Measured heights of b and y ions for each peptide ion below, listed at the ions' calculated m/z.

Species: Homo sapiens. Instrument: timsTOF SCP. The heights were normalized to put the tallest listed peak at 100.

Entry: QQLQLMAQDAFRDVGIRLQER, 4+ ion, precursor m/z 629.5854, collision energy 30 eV
257.124 67 <b2>
370.208 62 <b3>
432.220 21 <y3>
485.793 100 <y8²⁺>
543.307 47 <y9²⁺>
611.351 75 <b5>
730.410 67 <y12²⁺>

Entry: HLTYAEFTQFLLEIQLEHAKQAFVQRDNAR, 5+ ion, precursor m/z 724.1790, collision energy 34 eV
352.198 50 <b3>
380.196 64 <y6²⁺>
475.226 53 <y4>
503.265 48 <y8²⁺>
586.298 50 <b5>
702.379 23 <y12²⁺>
715.341 46 <b6>
770.908 46 <y13²⁺>
862.409 46 <b7>
891.972 100 <y15²⁺>

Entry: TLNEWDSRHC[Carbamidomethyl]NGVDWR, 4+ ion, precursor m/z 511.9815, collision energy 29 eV
361.198 100 <y2>
458.225 21 <b4>
476.225 12 <y3>
575.294 18 <y4>
600.278 23 <y9²⁺>
632.315 14 <y5>
643.794 12 <y10²⁺>
644.304 8 <b5>
701.307 21 <y11²⁺>
735.813 14 <b12²⁺>
746.358 6 <y6>
794.347 24 <y12²⁺>
906.389 9 <y7>
1043.448 6 <y8>

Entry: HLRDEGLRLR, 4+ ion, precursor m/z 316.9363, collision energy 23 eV
261.643 58 <b4²⁺>
288.203 60 <y2>
307.708 100 <y5²⁺>
326.164 90 <b5²⁺>
372.230 57 <y6²⁺>
407.251 33 <b3>
858.479 67 <y7>

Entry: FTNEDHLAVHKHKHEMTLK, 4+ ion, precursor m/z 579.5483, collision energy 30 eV
249.123 100 <b2>
361.245 42 <y3>
363.166 66 <b3>
492.285 27 <y4>
512.274 38 <y8²⁺>
514.246 9 <b9²⁺>
576.321 57 <y9²⁺>
621.328 84 <y5>
644.851 57 <y10²⁺>
694.385 73 <y11²⁺>
729.904 38 <y12²⁺>
758.387 41 <y6>
786.446 39 <y13²⁺>
847.929 55 <b14²⁺>
854.975 42 <y14²⁺>
1023.540 41 <y8>

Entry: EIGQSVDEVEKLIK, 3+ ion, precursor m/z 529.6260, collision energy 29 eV
260.197 33 <y2>
300.155 54 <b3>
373.281 27 <y3>
487.282 100 <y8²⁺>
501.376 56 <y4>
515.246 33 <b5>
580.332 96 <y10²⁺>
614.314 39 <b6>
630.419 40 <y5>
644.361 59 <y11²⁺>
672.872 41 <y12²⁺>
729.414 7 <y13²⁺>
729.487 68 <y6>
858.529 36 <y7>
973.556 39 <y8>

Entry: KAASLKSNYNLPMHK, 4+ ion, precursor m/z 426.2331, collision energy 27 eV
271.176 65 <b3>
284.172 100 <y2>
358.208 70 <b4>
370.200 48 <y6²⁺>
400.735 93 <b8²⁺>
415.212 55 <y3>
471.293 76 <b5>
482.267 66 <b9²⁺>
512.265 95 <y4>
599.388 58 <b6>
625.349 33 <y5>

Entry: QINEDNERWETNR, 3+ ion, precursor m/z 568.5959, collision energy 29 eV
390.210 21 <y3>
431.220 100 <y6²⁺>
495.741 41 <y7²⁺>
519.252 15 <y4>
552.763 24 <y8²⁺>
593.268 46 <b9²⁺>
610.276 25 <y9²⁺>
674.797 25 <y10²⁺>
705.331 13 <y5>
714.305 19 <b6>
731.819 79 <y11²⁺>
788.361 32 <y12²⁺>

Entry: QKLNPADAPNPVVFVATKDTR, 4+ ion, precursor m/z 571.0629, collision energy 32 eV
276.167 67 <y2>
370.245 34 <b3>
391.194 27 <y3>
395.725 25 <y7²⁺>
469.259 55 <y8²⁺>
484.288 27 <b4>
518.793 20 <y9²⁺>
519.289 100 <y4>
568.327 28 <y10²⁺>
616.854 70 <y11²⁺>
620.336 58 <y5>
673.875 53 <y12²⁺>
691.373 76 <y6>
722.401 40 <y13²⁺>
746.401 30 <b14²⁺>
767.405 11 <b7>
790.442 38 <y7>
815.433 41 <y15²⁺>
838.442 10 <b8>
935.495 20 <b9>
937.510 32 <y8>
1036.579 26 <y9>
1232.700 13 <y11>
1346.743 25 <y12>

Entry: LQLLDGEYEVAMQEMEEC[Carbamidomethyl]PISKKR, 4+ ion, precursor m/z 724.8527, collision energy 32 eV
242.150 31 <b2>
355.234 50 <b3>
431.309 48 <y3>
444.758 67 <y7²⁺>
468.318 67 <b4>
509.279 75 <y8²⁺>
518.341 38 <y4>
573.800 95 <y9²⁺>
583.345 21 <b5>
631.425 33 <y5>
639.321 50 <y10²⁺>
640.366 18 <b6>
703.842 79 <y11²⁺>
728.478 95 <y6>
767.871 100 <y12²⁺>
769.409 39 <b7>
833.391 40 <y13²⁺>
868.910 95 <y14²⁺>
888.508 9 <y7>
918.444 72 <y15²⁺>
932.472 8 <b8>
982.966 92 <y16²⁺>
1017.551 40 <y8>
1061.515 30 <b9>